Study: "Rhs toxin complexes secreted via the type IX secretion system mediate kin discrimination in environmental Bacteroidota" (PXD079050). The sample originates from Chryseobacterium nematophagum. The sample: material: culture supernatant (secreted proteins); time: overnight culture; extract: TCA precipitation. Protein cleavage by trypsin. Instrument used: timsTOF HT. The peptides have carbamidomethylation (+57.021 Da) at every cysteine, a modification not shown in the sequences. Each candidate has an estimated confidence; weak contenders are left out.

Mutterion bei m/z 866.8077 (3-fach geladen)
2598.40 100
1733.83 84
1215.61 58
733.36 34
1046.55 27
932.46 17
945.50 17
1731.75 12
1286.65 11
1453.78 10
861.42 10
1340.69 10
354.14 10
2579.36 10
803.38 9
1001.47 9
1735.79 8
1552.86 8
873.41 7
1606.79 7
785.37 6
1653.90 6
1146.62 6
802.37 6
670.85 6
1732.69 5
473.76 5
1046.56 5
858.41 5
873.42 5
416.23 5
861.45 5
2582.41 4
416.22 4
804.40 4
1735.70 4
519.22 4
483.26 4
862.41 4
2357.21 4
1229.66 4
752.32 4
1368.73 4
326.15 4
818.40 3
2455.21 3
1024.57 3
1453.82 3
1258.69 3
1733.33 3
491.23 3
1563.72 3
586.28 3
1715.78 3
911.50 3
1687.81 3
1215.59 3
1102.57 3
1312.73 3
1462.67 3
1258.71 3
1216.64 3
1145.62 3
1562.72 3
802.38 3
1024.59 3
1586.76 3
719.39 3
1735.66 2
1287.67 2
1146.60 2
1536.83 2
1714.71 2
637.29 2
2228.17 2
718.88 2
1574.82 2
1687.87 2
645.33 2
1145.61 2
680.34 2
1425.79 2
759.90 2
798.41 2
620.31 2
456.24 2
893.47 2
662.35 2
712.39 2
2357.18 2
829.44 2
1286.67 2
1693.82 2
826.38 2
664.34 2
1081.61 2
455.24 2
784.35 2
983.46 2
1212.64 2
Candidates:
* LKENAQNIIGMQLVTPQTSAEGKK (prob. 90%)
Mods: none
Molecular formula: C111H192N32O37S
Monoisotopic mass: 2597.3847 Da
Precursor mass error: +6.4 ppm
Matched intensity: 32%
Bonds covered: 11 of 23
From protein: Succinate--CoA ligase [ADP-forming] subunit beta (sucC, A0A3M7L5H1)
Order not fixed by the main ion series: L1-K2, N4-N7, P16-K24
Assignments:
416.22,y8-17^2
662.35,b12-17^2
670.85,b12^2
718.88,b13-17^2
798.41,b7
893.47,b8-18
911.50,b8
945.50,y9
1024.57,b9
1046.55,y10
1081.61,b10
1145.62,y11
1212.64,b11
1258.71,y12
1340.69,b12
1368.73,y13-18
1425.79,a13
1453.78,b13
1552.86,b14
1574.82,y15
1653.90,b15
2228.17,y21
2357.21,y22
2598.40,prec